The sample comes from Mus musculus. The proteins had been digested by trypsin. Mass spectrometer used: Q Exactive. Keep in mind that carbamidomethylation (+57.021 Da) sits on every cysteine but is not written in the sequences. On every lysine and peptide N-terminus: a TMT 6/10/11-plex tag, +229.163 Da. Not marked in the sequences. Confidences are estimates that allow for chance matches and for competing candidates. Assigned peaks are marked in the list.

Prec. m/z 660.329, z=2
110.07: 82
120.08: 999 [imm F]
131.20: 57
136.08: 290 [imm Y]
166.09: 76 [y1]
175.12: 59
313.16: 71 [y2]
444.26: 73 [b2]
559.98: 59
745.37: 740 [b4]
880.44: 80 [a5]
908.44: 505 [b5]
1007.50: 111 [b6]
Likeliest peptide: DVWDYVFF - 99%
Modified residues: only the fixed ones
Matched intensity: 92%
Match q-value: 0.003
Source protein: Leucine--tRNA ligase, cytoplasmic (Lars1, Q8BMJ2)
Position in protein: 635-642
Species: Mus musculus
Measured neutral mass: 1318.643 Da